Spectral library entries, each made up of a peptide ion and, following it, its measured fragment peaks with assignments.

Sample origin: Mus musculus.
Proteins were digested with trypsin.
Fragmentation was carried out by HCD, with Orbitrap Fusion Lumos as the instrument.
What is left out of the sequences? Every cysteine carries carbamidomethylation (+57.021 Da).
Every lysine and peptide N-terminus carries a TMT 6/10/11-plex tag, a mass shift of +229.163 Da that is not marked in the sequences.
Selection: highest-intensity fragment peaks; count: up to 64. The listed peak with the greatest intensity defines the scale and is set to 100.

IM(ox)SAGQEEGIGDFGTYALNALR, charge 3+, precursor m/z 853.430
Mz 120.081 Int 35 imm F
Mz 136.076 Int 11 imm Y
Mz 143.118 Int 15
Mz 158.092 Int 9 y1-NH3
Mz 159.092 Int 11
Mz 175.119 Int 30 y1
Mz 178.203 Int 100
Mz 186.087 Int 12 internal-GQ
Mz 210.026 Int 10
Mz 230.170 Int 36 intact tag
Mz 235.108 Int 10 internal-YA
Mz 241.082 Int 17
Mz 286.140 Int 9 internal-IGD
Mz 298.104 Int 15
Mz 299.172 Int 10 internal-ALN
Mz 315.260 Int 17 a1
Mz 343.254 Int 20 b1
Mz 359.241 Int 10 y3
Mz 376.276 Int 35
Mz 456.257 Int 10 y4-NH3
Mz 473.284 Int 20 y4
Mz 475.345 Int 24
Mz 481.745 Int 11
Mz 490.290 Int 20 b2
Mz 513.324 Int 11 b3-CH4SO
Mz 547.343 Int 22
Mz 556.136 Int 9
Mz 559.311 Int 9 b3-H2O
Mz 577.322 Int 28 b3
Mz 584.362 Int 11 b4-CH4SO
Mz 586.368 Int 18 y5
Mz 620.364 Int 14 a4
Mz 641.380 Int 10 b5-CH4SO
Mz 648.359 Int 57 b4
Mz 657.405 Int 33 y6
Mz 661.407 Int 9
Mz 684.403 Int 11
Mz 705.381 Int 24 b5
Mz 757.458 Int 9
Mz 758.461 Int 50
Mz 769.441 Int 22 b6-CH4SO
Mz 820.469 Int 43 y7
Mz 833.439 Int 49 b6
Mz 898.483 Int 17 b7-CH4SO
Mz 921.515 Int 17 y8
Mz 962.483 Int 27 b7
Mz 978.537 Int 63 y9
Mz 1027.526 Int 15 b8-CH4SO
Mz 1084.548 Int 37 b9-CH4SO
Mz 1091.525 Int 24 b8
Mz 1108.594 Int 10
Mz 1116.698 Int 9
Mz 1117.703 Int 11
Mz 1125.605 Int 39 y10
Mz 1131.530 Int 8 b9-NH3
Mz 1148.546 Int 62 b9
Mz 1240.633 Int 19 y11
Mz 1241.635 Int 22 y11 iso1
Mz 1279.643 Int 13 y12-H2O
Mz 1297.655 Int 68 y12
Mz 1298.657 Int 71 y12 iso1
Mz 1427.574 Int 8
Mz 1433.678 Int 8 b12
Mz 1467.757 Int 12 y14
P(correct): 99%